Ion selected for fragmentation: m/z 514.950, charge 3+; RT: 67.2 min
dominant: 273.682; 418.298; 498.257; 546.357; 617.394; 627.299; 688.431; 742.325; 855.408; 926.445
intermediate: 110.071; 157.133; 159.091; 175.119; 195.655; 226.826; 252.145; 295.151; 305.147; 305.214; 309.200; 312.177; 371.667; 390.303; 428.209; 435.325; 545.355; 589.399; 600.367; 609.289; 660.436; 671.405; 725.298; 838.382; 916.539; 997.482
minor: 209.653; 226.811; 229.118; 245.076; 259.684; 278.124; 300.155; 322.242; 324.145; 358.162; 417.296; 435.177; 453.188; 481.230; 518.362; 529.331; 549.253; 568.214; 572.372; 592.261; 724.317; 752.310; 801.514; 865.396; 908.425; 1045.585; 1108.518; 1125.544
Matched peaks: y1 175.12; y2 312.18; y3 498.26; y4 627.30; y5 742.33; y5++ 371.67; y6 855.41; y6++ 428.21; y7 926.45; y8 997.48; y9 1125.54; b1 418.30; b2 546.36; b3 617.39; b4 688.43; b5 801.51; b6 916.54; b7 1045.59; y2-NH3 295.15; y3-NH3 481.23; y4-H2O 609.29; y4-H2O++ 305.15; y5-H2O 724.32; y5-NH3 725.30; y6-NH3 838.38; y9-NH3 1108.52; b2-NH3 529.33; b3-NH3 600.37; b4-NH3 671.41; a1 390.30; a2 518.36; a3 589.40; a4 660.44; int LD 229.12; int DE 245.08; int ALD 300.16; int WH 324.15; int LDE 358.16; int EWH-H2O 435.18; int EWH 453.19; int DEWH 568.21; imm. H 110.07; imm. W 159.09; tag ion 305.21
Plausible peptides: {"(tmtpro)-IQAALDEWHR": 0.99}
Molecular formula: C63[13C]7H108N18[15N]2O19 | Calculated mass: 1541.8275 Da

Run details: Peptides were generated by digestion with trypsin. Acquired on Orbitrap Fusion Lumos.